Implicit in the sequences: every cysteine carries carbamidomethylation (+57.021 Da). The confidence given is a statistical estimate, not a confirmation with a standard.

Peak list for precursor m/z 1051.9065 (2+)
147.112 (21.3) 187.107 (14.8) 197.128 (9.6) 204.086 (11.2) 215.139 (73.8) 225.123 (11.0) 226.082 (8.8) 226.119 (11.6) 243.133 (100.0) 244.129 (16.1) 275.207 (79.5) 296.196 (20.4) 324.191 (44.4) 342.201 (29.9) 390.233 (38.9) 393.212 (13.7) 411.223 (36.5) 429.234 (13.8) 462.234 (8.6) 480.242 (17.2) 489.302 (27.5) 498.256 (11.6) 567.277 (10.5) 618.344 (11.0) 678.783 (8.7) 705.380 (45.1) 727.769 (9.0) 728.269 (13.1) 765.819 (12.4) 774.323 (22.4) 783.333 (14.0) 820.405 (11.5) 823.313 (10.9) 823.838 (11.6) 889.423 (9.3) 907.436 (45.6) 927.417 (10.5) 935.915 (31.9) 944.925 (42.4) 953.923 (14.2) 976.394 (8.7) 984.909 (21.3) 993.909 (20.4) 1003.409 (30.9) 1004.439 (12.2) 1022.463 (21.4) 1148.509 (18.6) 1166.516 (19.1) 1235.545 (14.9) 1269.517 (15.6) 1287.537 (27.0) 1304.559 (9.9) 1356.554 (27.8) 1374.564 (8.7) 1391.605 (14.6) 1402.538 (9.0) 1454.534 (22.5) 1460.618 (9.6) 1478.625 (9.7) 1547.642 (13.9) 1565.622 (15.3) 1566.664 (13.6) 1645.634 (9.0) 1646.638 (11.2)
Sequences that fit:
- ELVSSSS(+79.97)S(+79.97)GSDSDSEVDKK (60%)
- ELVSSS(+79.97)SS(+79.97)GSDSDSEVDKK (10%)
- ELVSS(+79.97)SSS(+79.97)GSDSDSEVDKK (10%)
- ELVSSSS(+79.97)SGS(+79.97)DSDSEVDKK (5%)
The doubt is over which residue is modified.
Protein: Activated RNA polymerase II transcriptional coactivator p15 (SUB1, F7AF44)
Position in protein: 6-24
Organism: Macaca mulatta
Neutral mass: 2101.798 Da
Fragment ions (first sequence): 243.13: b2 | 275.21: y2 | 215.14: a2 | 907.44: y8 | 705.38: y6 | 324.19: b3-H2O | 390.23: y3 | 411.22: b4-H2O | 342.20: b3 | 489.30: y4 | 1022.46: y9 | 147.11: y1 | 1166.52: y11 | 1148.51: y11-H2O | 244.13: internal DK | 1235.55: y12-H3PO4 | 187.11: internal VS | 429.23: b4 | 498.26: b5-H2O | 820.41: y7 | 618.34: y5 | 225.12: b2-H2O | 889.42: y8-H2O | 1402.54: y13-H3PO4

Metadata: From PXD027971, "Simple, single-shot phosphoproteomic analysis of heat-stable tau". The study covers Macaca mulatta and Rattus norvegicus. The peptides come from proteins digested with trypsin. These spectra were measured on Q Exactive.